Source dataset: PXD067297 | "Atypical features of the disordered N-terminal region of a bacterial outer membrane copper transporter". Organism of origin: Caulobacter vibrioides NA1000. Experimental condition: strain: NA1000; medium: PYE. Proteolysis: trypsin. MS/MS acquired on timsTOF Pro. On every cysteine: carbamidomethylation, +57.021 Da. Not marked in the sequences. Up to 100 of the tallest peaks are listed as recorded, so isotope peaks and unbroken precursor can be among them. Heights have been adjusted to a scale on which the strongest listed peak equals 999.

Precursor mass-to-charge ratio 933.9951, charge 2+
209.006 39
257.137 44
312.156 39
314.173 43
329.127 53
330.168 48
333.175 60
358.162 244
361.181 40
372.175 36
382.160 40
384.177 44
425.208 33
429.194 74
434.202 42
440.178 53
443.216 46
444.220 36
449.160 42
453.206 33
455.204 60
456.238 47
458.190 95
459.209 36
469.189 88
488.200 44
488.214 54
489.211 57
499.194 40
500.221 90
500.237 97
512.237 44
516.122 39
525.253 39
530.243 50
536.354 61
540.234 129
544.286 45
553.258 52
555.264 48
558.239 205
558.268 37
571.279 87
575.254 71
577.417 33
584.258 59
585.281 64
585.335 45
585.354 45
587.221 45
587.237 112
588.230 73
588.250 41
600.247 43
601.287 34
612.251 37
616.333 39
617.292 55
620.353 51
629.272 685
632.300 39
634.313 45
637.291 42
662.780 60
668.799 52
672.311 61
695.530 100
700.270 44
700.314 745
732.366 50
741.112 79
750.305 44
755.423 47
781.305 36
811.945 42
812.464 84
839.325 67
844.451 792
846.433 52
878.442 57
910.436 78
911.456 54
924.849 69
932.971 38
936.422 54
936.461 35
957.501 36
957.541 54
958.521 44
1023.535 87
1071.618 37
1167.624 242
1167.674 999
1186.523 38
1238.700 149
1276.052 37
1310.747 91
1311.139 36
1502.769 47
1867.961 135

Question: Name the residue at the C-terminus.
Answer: It is arginine (R).

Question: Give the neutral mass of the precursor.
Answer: Result 1865.976 Da; calc: (m/z − 1.00728) × 2.

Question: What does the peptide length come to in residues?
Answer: It has 18 residues.

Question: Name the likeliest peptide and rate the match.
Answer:
1. DEIEAAAPLIPIVTSGDR - 99%

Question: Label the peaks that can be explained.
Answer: 434.202 y(4); 634.313 y(6); 844.451 y(8); 957.541 y(9); 1167.674 y(11); 1238.700 y(12); 755.423 y(15)^2; 811.945 y(16)^2; 358.162 b(3); 558.239 b(5); 629.272 b(6); 700.314 b(7); 910.436 b(9); 1023.535 b(10); 617.292 y(6)-NH3; 469.189 b(4)-H2O; 540.234 b(5)-H2O; 330.168 a(3); 530.243 a(5); 314.173 int(IEA); 372.175 int(EIE); 443.216 int(EIEA)